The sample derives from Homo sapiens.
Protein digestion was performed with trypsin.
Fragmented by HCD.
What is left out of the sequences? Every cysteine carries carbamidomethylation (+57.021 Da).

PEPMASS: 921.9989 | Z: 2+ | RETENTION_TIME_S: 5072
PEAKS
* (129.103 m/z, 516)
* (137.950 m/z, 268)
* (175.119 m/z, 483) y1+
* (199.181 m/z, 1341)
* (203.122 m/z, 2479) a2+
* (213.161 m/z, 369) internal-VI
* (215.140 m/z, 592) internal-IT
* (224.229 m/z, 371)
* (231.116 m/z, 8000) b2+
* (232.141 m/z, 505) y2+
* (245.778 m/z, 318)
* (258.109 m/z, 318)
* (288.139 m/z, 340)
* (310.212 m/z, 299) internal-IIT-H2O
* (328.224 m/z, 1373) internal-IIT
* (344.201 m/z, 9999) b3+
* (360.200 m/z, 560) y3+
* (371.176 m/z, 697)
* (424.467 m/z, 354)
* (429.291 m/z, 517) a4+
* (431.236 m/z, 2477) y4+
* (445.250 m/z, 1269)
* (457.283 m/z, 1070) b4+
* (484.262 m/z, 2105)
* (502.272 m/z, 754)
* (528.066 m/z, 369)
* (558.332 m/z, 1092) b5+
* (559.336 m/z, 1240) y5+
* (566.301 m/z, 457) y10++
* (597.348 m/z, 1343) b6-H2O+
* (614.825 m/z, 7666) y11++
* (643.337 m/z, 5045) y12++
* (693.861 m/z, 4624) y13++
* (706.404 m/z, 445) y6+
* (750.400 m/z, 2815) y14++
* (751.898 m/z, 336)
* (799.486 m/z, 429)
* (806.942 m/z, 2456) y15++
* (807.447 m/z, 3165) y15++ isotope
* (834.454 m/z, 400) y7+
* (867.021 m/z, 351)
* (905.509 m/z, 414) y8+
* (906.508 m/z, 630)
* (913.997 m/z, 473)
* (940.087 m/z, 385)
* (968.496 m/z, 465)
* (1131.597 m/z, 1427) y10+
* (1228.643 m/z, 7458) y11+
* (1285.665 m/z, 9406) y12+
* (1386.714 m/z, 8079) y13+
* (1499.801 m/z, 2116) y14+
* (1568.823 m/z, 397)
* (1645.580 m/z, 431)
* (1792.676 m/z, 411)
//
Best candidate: MVIITGPPEAQFKAQGR
Estimated probability: 0.99
Other possibilities: none
Formula: C82H135N23O23S